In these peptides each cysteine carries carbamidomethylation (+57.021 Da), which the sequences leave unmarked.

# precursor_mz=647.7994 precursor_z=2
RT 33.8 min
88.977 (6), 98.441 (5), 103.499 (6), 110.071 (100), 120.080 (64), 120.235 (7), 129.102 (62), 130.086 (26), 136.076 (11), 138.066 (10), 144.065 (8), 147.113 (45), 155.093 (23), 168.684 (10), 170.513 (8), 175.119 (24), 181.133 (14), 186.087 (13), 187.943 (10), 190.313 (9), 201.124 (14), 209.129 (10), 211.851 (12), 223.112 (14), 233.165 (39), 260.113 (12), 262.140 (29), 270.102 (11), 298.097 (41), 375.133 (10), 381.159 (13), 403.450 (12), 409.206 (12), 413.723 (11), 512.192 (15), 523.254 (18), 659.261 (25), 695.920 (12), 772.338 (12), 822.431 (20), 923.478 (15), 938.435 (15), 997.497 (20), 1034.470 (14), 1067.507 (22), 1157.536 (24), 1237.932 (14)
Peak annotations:
- y1 +K, 147.113
- y2 +D, 262.140
- y3 +F, 409.206
- y4 +N, 523.254
- y8, 997.497
- y9 +C, 1157.536
- b2 +HC, 298.097
- b4 +AE[+14.0157], 512.192
- b5 +F, 659.261
- b6 +L, 772.338
- y1-18, 129.102
- y1-17, 130.086
- a2, 270.102
- internal-CAE[+14.0157], 375.133
- imm(H), 110.071
- imm(F), 120.080
Sequence: HCAE[+14.0157]FLNFDK, probability 0.90
Modifications: methylation on E4
Precursor error: +2.3 ppm
Share of listed intensity explained: 56%
Bonds covered: 8 of 9
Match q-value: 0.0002
Order not fixed by the main ion series: A3-E4

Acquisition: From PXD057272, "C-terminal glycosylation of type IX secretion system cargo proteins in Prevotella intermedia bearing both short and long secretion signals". The sample was taken from Prevotella intermedia ATCC 25611 = DSM 20706. Sample details: strain: ATCC 25611; medium: brain-heart infusion and tryptic soy broth with hemin, vitamin K and cysteine; time: 24 h growth. Proteolytic enzyme: trypsin. Which instrument? Orbitrap Fusion Lumos.